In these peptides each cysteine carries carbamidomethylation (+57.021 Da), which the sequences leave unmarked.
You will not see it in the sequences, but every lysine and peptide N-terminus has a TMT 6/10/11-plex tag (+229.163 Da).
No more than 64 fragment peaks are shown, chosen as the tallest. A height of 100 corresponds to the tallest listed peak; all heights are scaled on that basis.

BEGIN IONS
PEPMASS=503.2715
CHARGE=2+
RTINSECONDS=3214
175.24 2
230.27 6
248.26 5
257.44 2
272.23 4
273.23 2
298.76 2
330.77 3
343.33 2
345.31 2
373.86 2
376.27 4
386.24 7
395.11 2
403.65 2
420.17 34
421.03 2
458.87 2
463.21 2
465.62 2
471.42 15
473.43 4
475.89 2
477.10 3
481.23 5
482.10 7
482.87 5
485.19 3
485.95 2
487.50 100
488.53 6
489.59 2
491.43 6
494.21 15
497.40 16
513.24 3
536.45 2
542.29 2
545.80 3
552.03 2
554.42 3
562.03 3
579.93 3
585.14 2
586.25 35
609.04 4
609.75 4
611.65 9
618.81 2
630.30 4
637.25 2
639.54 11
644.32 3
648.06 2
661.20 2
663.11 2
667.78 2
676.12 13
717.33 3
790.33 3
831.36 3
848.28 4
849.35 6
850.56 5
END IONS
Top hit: LQDMGGR
Match probability: 90%
Molecular formula: C38[13C]4H73N12[15N]O13S
Calculated monoisotopic mass: 1004.5276 Da
Precursor error: +0.8 ppm
Explained intensity: 27%
Protein: Sperm flagellar protein 2 (PAPYR_6105, A0ABQ8UKY8)
Protein positions: 1451-1457
Species: Paratrimastix pyriformis
Residues whose order the peaks leave open: none
Peak assignments:
343.33	b1+
420.17	y4+
421.03	y4+ isotope
471.42	b2+
494.21	parent-H2O++
586.25	b3+
663.11	y6+
717.33	b4+
831.36	b6+

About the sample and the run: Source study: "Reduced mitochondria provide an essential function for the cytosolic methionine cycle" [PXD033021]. The sample was sourced from Paratrimastix pyriformis. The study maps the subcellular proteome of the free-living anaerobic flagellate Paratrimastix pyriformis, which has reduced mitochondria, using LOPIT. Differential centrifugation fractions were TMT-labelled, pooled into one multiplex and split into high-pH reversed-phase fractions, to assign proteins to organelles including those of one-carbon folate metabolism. Experimental condition: material: cells; tmt channels: differential centrifugation subcellular fractions (LOPIT). Protease used: trypsin. Tandem mass spectra were obtained on Orbitrap Fusion by means of CID fragmentation. The fragment scans are low resolution (about ±0.5 m/z).